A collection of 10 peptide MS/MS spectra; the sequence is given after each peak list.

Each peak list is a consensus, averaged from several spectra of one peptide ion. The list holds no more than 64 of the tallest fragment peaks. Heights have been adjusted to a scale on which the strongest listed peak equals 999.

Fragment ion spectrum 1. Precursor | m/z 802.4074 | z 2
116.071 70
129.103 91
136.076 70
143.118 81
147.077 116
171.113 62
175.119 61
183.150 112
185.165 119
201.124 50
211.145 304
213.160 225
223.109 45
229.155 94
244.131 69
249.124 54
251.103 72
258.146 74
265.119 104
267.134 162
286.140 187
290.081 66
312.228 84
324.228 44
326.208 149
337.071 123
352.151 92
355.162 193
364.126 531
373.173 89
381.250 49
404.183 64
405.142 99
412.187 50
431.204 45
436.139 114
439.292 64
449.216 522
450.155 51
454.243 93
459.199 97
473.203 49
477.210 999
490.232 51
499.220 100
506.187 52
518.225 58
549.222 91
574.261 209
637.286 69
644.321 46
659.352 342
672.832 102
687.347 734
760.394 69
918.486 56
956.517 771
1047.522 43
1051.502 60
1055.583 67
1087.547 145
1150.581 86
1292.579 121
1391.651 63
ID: GLDASIEHDIVHGLQ (prob. 90%)
Calculated mass: 1602.8002 Da
Annotated peaks: 143.12 is a2, 147.08 is y1, 171.11 is b2, 258.15 is a3, 286.14 is b3, 454.24 is y4, 644.32 is b12++, 672.83 is b13++, 918.49 is y8, 1047.52 is y9, 1051.50 is b10, 1150.58 is b11

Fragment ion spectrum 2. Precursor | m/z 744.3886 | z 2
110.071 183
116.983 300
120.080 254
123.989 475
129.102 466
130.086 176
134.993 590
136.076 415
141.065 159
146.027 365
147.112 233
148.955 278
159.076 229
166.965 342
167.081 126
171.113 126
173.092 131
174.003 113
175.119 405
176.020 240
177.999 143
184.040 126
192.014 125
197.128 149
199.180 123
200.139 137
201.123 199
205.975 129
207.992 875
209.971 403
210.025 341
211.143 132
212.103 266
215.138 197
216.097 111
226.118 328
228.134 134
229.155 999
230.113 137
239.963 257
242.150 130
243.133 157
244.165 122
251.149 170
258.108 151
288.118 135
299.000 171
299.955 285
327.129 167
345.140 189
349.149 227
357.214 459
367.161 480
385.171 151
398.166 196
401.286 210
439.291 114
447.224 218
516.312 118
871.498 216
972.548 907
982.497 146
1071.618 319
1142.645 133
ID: GTADAVTQN(+0.98)LDIIR (prob. 90%)
Calculated mass: 1486.7627 Da
Annotated peaks: 141.07 is b2-H2O, 159.08 is b2, 175.12 is y1, 212.10 is b3-H2O, 230.11 is b3, 327.13 is b4-H2O, 345.14 is b4, 398.17 is b5-H2O, 401.29 is y3, 516.31 is y4

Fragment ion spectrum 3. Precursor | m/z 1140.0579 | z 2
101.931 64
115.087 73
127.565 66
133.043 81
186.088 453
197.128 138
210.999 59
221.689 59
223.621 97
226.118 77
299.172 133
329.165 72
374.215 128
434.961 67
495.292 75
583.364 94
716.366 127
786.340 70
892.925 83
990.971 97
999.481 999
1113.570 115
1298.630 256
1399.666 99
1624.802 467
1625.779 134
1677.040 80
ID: GQIPVC(+57.02)PQTGEIPADVQDQAR (prob. 90%)
Calculated mass: 2278.1012 Da
Annotated peaks: 133.04 is immonium C(cam), 186.09 is b2, 197.13 is int(PV), 226.12 is int(PQ), 299.17 is b3, 374.22 is y3, 495.29 is b5, 716.37 is y6, 892.93 is y16++, 990.97 is y18++, 999.48 is y9, 1298.63 is y12, 1399.67 is y13, 1624.80 is y15, 1625.78 is y15 iso1

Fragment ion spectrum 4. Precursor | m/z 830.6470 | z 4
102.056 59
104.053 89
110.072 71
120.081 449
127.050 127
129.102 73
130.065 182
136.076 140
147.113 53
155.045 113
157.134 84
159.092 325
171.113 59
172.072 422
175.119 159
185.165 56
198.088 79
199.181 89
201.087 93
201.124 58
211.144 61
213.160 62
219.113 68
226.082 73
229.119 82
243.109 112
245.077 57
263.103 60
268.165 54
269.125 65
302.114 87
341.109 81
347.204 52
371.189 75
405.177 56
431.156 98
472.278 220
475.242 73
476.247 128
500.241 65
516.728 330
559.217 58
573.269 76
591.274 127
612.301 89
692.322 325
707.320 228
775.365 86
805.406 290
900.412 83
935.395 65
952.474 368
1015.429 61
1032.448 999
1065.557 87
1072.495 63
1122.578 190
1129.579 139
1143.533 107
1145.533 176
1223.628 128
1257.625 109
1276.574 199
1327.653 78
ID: GNADFAIATEALHLYEDLVMLPC(+57.02)YHWNR (prob. 90%)
Calculated mass: 3318.5590 Da
Annotated peaks: 102.06 is immonium E, 104.05 is immonium M, 110.07 is immonium H, 120.08 is immonium F, 136.08 is immonium Y, 155.05 is b2-NH3, 159.09 is immonium W, 172.07 is b2, 175.12 is y1, 185.17 is int(LV-CO), 201.09 is int(EA), 201.12 is int(DL-CO), 211.14 is int(LP), 213.16 is int(LV), 219.11 is int(FA), 226.08 is b3-NH3, 229.12 is int(DL), 243.11 is b3, 245.08 is int(ED), 263.10 is int(DF), 341.11 is b4-NH3, 405.18 is int(ADFA), 475.24 is y3, 516.73 is y7++, 559.22 is b6-NH3, 573.27 is y8++, 612.30 is y4, 775.37 is y5, 935.40 is y6, 1015.43 is y7-NH3, 1032.45 is y7, 1145.53 is y8, 1276.57 is y9

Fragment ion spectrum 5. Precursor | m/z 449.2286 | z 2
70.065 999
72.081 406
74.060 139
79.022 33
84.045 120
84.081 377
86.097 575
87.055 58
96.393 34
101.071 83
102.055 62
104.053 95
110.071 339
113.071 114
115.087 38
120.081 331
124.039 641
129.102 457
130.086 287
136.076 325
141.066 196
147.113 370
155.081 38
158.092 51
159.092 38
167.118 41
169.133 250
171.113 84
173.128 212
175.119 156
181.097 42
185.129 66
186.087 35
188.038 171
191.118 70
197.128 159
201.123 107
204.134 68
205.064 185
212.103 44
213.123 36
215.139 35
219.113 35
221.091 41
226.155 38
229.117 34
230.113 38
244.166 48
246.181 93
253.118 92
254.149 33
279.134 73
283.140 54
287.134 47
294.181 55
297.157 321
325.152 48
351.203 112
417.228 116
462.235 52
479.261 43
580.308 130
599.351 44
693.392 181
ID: GM(+15.99)LTQGFK (prob. 99%)
Calculated mass: 896.4426 Da
Annotated peaks: 74.06 is immonium T, 84.05 is immonium Q-NH3, 84.08 is immonium K-NH3, 86.10 is immonium L/I, 101.07 is immonium Q, 104.05 is immonium M, 120.08 is immonium F, 129.10 is y1-H2O, 130.09 is y1-NH3, 141.07 is b2-CH4SO, 147.11 is y1, 205.06 is b2, 254.15 is b3-CH4SO, 287.13 is int(TQG), 294.18 is y2, 351.20 is y3, 417.23 is precursor-CH4SO++, 462.24 is y4-NH3, 479.26 is y4, 580.31 is y5, 693.39 is y6

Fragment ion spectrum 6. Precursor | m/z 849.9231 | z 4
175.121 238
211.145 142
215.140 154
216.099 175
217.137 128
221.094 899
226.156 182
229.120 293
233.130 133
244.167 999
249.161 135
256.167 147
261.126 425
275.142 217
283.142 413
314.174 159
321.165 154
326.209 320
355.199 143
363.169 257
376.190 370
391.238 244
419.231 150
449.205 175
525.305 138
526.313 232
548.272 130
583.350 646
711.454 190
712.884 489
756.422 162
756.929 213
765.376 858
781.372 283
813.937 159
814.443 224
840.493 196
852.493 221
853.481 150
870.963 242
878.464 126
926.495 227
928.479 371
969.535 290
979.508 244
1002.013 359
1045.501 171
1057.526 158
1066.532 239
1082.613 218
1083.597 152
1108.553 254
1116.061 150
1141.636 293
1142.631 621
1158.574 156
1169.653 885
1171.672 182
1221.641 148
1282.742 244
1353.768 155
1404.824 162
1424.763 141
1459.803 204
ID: HVNDPERYGVVEFDNNGTAISLEEKPLEPK (prob. 90%)
Calculated mass: 3395.6634 Da
Annotated peaks: 226.16 is y2-H2O, 244.17 is y2, 256.17 is int(GVV), 355.20 is y3-H2O, 376.19 is int(VEF), 419.23 is int(YGVV), 583.35 is y5, 711.45 is y6, 756.42 is y14++, 756.93 is y14++ iso1, 840.49 is y7, 969.54 is y8, 1057.53 is y19-NH3++, 1082.61 is y9, 1169.65 is y10, 1282.74 is y11, 1353.77 is y12

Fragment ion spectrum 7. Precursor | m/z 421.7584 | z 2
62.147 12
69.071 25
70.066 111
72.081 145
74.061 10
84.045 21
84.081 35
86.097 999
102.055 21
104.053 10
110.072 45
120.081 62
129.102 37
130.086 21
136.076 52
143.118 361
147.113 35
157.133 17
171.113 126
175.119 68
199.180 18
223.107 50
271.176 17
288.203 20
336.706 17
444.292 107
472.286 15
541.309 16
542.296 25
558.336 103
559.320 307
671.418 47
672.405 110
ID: GLIN(+0.98)GVLR (prob. 99%)
Calculated mass: 841.5022 Da
Annotated peaks: 72.08 is immonium V, 86.10 is immonium L/I, 143.12 is a2, 171.11 is b2, 175.12 is y1, 271.18 is y2-NH3, 288.20 is y2, 336.71 is y6++, 444.29 is y4, 542.30 is y5-NH3, 559.32 is y5, 672.41 is y6

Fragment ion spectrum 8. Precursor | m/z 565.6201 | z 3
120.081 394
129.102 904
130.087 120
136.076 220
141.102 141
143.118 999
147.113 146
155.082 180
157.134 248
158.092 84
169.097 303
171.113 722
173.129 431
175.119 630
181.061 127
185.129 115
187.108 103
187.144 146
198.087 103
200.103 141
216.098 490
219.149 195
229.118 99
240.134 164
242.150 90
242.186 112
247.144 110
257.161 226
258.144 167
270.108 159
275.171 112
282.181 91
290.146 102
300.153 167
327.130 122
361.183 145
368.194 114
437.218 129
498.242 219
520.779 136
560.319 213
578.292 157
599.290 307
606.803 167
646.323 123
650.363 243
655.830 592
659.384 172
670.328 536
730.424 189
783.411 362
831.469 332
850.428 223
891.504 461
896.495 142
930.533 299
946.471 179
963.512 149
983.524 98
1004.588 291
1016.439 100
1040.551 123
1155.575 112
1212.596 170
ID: GLSQPGN(+0.98)GSLLATHADR (prob. 99%)
Calculated mass: 1693.8384 Da
Annotated peaks: 143.12 is a2, 158.09 is y1-NH3, 171.11 is b2, 175.12 is y1, 240.13 is b3-H2O, 258.14 is b3, 270.11 is int(PGN(+0.98)), 290.15 is y2, 327.13 is int(PGN(+0.98)G), 361.18 is y3, 368.19 is b4-H2O, 498.24 is y4, 520.78 is y10++, 578.29 is y11++, 599.29 is y5, 606.80 is y12++, 646.32 is y13-H2O++, 670.33 is y6, 783.41 is y7, 896.50 is y8, 983.52 is y9, 1040.55 is y10, 1155.58 is y11, 1212.60 is y12

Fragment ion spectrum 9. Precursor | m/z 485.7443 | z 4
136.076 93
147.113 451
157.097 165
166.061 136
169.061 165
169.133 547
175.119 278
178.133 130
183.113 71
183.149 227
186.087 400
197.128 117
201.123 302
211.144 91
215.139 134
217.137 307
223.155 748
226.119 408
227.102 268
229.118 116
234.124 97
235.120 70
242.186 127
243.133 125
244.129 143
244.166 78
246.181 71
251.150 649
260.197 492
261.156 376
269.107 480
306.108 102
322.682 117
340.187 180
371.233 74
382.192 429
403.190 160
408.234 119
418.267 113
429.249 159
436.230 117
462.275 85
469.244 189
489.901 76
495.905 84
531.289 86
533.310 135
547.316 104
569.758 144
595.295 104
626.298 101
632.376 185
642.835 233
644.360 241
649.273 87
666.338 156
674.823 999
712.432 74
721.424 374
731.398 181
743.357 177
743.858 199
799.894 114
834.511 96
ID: GVGQIHPIFADRAENC(+57.02)R (prob. 99%)
Calculated mass: 1938.9483 Da
Annotated peaks: 157.10 is b2, 175.12 is y1, 403.19 is y6++, 495.91 is y12+++, 569.76 is y9++, 595.30 is y15+++, 626.30 is y10++, 649.27 is y5, 674.82 is y11++, 743.36 is y12++, 743.86 is y12++ iso1, 799.89 is y13++

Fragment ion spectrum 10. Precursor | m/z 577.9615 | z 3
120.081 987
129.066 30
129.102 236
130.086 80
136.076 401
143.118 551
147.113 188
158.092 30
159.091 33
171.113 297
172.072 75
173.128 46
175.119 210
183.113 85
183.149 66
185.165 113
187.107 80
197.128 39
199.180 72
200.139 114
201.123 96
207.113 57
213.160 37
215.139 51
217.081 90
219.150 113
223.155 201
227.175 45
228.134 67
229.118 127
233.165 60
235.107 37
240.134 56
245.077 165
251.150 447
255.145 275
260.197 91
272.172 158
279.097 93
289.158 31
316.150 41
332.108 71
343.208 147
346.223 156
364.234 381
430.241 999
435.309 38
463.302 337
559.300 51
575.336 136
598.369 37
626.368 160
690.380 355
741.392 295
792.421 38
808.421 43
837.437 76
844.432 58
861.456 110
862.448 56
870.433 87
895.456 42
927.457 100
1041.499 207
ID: HLIVYDEGN(+0.98)LFSAPR (prob. 99%)
Calculated mass: 1730.8628 Da
Annotated peaks: 120.08 is immonium F, 136.08 is immonium Y, 158.09 is y1-NH3, 175.12 is y1, 185.17 is int(IV-CO), 199.18 is int(LI-CO), 201.12 is int(N(+0.98)L-CO), 207.11 is y4-NH3++, 213.16 is int(IV), 217.08 is int(DE-CO), 223.16 is a2, 227.18 is int(LI), 229.12 is int(N(+0.98)L), 235.11 is int(FS), 245.08 is int(DE), 251.15 is b2, 255.15 is y2-NH3, 272.17 is y2, 279.10 is int(YD), 289.16 is y5++, 343.21 is y3, 346.22 is b3-H2O, 364.23 is b3, 430.24 is y4, 435.31 is a4, 463.30 is b4, 559.30 is y5-H2O, 598.37 is a5, 626.37 is b5, 741.39 is b6, 844.43 is y8-H2O, 862.45 is y8, 870.43 is b7, 927.46 is b8

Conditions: Sample source (organism): Escherichia coli. Peptides were fragmented with HCD.